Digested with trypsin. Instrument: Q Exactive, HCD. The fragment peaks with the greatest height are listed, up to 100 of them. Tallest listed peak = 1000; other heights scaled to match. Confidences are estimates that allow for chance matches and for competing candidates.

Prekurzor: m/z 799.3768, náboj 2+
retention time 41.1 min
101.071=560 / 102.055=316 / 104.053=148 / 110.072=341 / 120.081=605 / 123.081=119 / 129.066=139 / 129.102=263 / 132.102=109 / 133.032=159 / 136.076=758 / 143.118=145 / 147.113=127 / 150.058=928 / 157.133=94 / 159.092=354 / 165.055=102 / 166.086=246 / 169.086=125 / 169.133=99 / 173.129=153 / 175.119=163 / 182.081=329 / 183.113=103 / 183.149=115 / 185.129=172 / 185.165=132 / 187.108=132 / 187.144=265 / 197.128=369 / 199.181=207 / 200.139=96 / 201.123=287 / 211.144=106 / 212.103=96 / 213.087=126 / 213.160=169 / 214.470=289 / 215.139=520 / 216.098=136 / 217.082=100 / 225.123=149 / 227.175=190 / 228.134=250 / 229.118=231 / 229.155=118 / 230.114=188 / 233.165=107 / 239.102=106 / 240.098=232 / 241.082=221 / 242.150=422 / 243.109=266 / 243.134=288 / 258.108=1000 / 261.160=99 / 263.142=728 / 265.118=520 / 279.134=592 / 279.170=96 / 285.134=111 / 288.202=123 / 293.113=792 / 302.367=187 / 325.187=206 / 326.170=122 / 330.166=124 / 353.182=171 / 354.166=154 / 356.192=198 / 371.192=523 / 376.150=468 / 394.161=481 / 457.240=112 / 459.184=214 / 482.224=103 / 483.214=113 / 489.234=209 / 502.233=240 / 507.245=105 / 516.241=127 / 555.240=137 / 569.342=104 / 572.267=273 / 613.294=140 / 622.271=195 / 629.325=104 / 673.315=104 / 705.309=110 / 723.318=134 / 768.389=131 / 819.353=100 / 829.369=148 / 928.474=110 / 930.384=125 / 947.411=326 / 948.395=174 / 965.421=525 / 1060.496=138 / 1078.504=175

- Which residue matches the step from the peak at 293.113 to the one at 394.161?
  The residue matching the gap of 101.048 is threonine (T), residue mass 101.048.

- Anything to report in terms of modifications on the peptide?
  No modifications to list.

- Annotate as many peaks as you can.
  101.071  immonium Q
102.055  immonium E
104.053  immonium M
136.076  immonium Y
150.058  y1
263.142  y2
265.118  a2
293.113  b2
330.166  int(TID)
353.182  int(IQE-H2O)
356.192  int(NQI)
371.192  int(IQE)
376.150  b3-H2O
394.161  b3
457.240  int(TNQI)
459.184  int(DTNQ)
489.234  b4-H2O
502.233  y4-H2O
507.245  b4
622.271  b5
705.309  b6-H2O
723.318  b6
819.353  b7-H2O
947.411  b8-H2O
948.395  b8-NH3
965.421  b8
1060.496  b9-H2O
1078.504  b9

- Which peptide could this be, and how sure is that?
  YETIDTNQIQEIM 99%

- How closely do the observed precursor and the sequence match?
  m/z (calc) = 799.3743; error = +3.1 ppm.

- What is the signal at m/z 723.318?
  The ion at m/z 723.318 is b6, corresponding to the first 6 residues (YETIDT), charge 1+.